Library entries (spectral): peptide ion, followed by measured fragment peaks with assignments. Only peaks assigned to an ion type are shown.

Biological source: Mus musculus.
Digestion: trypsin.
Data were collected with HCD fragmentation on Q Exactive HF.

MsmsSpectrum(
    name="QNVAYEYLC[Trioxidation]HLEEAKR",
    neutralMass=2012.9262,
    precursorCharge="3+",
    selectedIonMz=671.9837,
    moz=np.array([101.071, 102.055, 110.072, 136.076, 175.119, 207.113, 225.098, 226.082, 235.107, 243.109, 251.150, 265.118, 289.060, 293.113, 303.214, 324.167, 325.151, 342.178, 364.150, 374.251, 395.204, 396.187, 441.743, 456.176, 503.294, 517.240, 558.265, 573.782, 632.336, 655.313, 665.979, 687.309, 710.830, 719.834, 745.420, 801.366, 836.885, 850.371, 882.474, 963.456, 1033.472, 1146.556]),
    height=np.array([0.38, 0.17, 0.43, 0.69, 0.92, 0.17, 0.45, 0.38, 0.16, 0.48, 0.13, 0.16, 0.17, 0.34, 0.33, 0.30, 0.92, 0.23, 0.17, 0.76, 0.29, 0.43, 0.89, 0.20, 0.97, 0.60, 0.18, 0.26, 1.00, 0.63, 0.31, 0.31, 0.31, 0.26, 0.92, 0.59, 0.42, 0.20, 0.65, 0.14, 0.55, 0.13]),
    label=["a1", "imm(E)", "imm(H)", "imm(Y)", "y1", "internal AY-CO", "b2-H2O", "b2-NH3", "internal AY", "b2", "internal HL", "internal YE-CO", "internal C[Trioxidation]H", "internal YE", "y2", "b3-H2O", "b3-NH3", "b3", "internal AYE", "y3", "b4-H2O", "b4-NH3", "y7²⁺", "internal YEY", "y4", "y8²⁺", "b5-H2O", "y9²⁺", "y5", "y10²⁺", "prec-H2O³⁺", "b6-H2O", "y11-H2O²⁺", "y11²⁺", "y6", "y12²⁺", "y13²⁺", "b7-H2O", "y7", "b8-H2O", "y8", "y9"]
)
Estimated probability: 0.90